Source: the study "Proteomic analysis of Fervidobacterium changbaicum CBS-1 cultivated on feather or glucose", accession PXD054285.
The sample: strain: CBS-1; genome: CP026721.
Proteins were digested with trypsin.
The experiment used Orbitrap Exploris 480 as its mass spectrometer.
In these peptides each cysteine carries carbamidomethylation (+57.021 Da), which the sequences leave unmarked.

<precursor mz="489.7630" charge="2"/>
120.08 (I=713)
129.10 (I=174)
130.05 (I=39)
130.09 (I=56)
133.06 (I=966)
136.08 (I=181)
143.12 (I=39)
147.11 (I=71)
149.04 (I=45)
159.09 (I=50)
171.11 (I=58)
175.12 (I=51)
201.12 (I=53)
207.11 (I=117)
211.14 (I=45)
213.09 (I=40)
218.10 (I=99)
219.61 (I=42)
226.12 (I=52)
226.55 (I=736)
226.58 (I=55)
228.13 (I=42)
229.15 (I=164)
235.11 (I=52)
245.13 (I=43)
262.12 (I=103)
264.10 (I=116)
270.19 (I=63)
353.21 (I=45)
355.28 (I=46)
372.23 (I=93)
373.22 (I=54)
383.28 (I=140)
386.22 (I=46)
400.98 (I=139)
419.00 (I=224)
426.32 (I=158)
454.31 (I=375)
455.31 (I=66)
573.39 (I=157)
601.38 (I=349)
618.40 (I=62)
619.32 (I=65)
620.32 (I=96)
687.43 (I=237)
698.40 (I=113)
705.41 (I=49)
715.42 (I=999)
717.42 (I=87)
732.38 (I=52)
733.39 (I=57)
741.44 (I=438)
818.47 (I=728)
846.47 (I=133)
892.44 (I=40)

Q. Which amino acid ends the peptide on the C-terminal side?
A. Residue: asparagine (N).

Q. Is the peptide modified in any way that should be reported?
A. Negative.

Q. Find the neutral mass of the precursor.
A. 977.511 Da, which is the difference m/z − 1.00728 multiplied by 2.

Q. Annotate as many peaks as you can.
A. y1 (133.06); y2 (264.10); b2 (270.19); b3 (383.28); b4 (454.31); b5 (601.38); b6 (715.42); b7 (846.47); b6-NH3 (698.40); a3 (355.28); a4 (426.32); a5 (573.39); a6 (687.43); a7 (818.47); internal FN (262.12); imm(F) (120.08)

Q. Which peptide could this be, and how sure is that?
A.
1) RLLAFNMN (confidence 99%)

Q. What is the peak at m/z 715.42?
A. m/z 715.42 represents b6, namely the first 6 residues (RLLAFN), charge 1+.

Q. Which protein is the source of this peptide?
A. 3-phosphoglycerate dehydrogenase (CBS1_01055, A0ABX5QQ32), residues 157 to 164.

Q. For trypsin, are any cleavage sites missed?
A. Yes; the enzyme missed 1, after R1.